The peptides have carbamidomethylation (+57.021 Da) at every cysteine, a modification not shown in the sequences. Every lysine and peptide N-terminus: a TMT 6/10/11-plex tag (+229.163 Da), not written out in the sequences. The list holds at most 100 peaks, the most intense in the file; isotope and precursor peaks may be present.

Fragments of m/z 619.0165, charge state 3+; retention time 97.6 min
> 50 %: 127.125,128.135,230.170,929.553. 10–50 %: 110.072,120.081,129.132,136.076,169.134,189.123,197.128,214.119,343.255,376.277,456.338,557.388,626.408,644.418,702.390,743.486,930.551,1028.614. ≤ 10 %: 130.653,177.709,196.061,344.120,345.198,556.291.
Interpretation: LITSVADVVNNDPVIG
Match confidence: near certain
Lower-ranked matches: nothing close
Formula: C79[13C]4H140N19[15N]O27 | Mass error: -1.3 ppm | Cleavages seen: 8 of 15 | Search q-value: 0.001 | Specificity: one end was not made by the enzyme
Fragment annotation:
189.123,y2 +IG
343.255,b1 +L
456.338,b2 +I
557.388,b3 +T
644.418,b4 +S
743.486,b5 +V
929.553,b7 +AD
1028.614,b8 +V
626.408,b4-18
169.134,int(PV-28)
197.128,int(PV)
214.119,int(VN)
344.120,int(NND)
230.170,tag ion
127.125,reporter
128.135,reporter
129.132,reporter
930.551,b7+i

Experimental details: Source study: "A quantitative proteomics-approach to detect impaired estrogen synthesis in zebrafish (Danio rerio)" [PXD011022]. The sample originates from Danio rerio. Experimental condition: material: liver; time: 21 days exposure. The protease used was trypsin. Measurements were performed with Q Exactive as the instrument.